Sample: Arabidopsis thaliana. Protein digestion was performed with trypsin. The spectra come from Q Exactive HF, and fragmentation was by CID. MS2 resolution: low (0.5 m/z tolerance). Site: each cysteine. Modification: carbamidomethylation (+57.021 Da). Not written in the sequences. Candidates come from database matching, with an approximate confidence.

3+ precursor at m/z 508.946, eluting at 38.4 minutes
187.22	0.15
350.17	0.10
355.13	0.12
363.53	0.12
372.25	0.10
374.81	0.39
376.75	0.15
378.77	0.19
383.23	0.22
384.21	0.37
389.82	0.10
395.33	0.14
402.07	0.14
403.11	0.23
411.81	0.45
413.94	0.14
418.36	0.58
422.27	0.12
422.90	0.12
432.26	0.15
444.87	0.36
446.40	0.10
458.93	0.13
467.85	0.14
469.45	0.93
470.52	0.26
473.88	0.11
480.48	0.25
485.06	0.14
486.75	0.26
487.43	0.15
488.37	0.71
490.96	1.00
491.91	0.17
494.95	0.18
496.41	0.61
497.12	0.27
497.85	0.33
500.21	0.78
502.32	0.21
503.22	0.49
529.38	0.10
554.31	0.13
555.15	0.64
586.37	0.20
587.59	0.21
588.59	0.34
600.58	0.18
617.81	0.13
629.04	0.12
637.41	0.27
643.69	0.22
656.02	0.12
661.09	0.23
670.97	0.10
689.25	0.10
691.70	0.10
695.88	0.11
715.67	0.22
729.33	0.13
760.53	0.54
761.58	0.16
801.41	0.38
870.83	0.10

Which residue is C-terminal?
The residue is arginine (R).

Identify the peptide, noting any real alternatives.
#1 TLREHKGDAVAATR, probability 99%

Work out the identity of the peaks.
y4 at 418.36 | y6 at 588.59 | y8 at 760.53 | y9++ at 444.87 | y12++ at 656.02 | b5 at 637.41 | b7++ at 411.81 | b8++ at 469.45 | b10++ at 554.31 | a2 at 187.22 | prec-H2O+++ at 503.22 | y8 isotope at 761.58

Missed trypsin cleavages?
2 (after R3 and K6).